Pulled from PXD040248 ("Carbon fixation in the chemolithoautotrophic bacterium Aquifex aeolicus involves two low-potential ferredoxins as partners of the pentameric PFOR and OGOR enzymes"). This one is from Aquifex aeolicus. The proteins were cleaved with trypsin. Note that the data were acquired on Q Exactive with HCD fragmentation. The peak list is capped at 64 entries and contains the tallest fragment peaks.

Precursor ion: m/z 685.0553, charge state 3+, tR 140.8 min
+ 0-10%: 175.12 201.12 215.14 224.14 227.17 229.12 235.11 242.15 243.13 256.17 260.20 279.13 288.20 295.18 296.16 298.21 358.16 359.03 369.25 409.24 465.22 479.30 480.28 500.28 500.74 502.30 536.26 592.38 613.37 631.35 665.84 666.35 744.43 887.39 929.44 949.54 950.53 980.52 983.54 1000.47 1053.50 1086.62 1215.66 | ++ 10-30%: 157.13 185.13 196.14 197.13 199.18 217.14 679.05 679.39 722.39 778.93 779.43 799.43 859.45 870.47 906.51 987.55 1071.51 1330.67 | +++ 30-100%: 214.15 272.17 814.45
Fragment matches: 260.20 = y2 | 502.30 = y5 | 744.43 = y7 | 859.45 = y8 | 987.55 = y9 | 1086.62 = y10 | 1215.66 = y11 | 665.84 = y12++ | 722.39 = y13++ | 778.93 = y14++ | 814.45 = y15++ | 906.51 = y17++ | 242.15 = b2 | 224.14 = b2-H2O | 295.18 = b3-H2O | 296.16 = b3-NH3 | 409.24 = b4-NH3 | 479.30 = b5-H2O | 480.28 = b5-NH3 | 592.38 = b6-H2O | 949.54 = b9-H2O | 950.53 = b9-NH3 | 214.15 = a2 | 679.05 = parent-H2O+++ | 679.39 = parent-NH3+++ | 157.13 = int(IA-CO) | 185.13 = int(IA) | 199.18 = int(LL-CO) | 201.12 = int(LD-CO) | 215.14 = int(LE-CO) | 227.17 = int(LL) | 229.12 = int(LD) | 243.13 = int(LE) | 256.17 = int(ALA) | 298.21 = int(IAL) | 358.16 = int(LDE) | 369.25 = int(IALA) | 779.43 = y14++ 13C
Putative IDs:
- QIALALLDEVKDLENAGIK	very strong, 99%
Modified residues: none | Theoretical neutral mass: 2052.1467 Da | Precursor mass error: -1.3 ppm | Source protein: 5-methyltetrahydropteroyltriglutamate--homocysteine methyltransferase (metE, O67606) | Position in protein: 579-597 | Species: Aquifex aeolicus | Order taken from the database: Q1-I2, A3-L4, L13-E14, N15-G17, I18-K19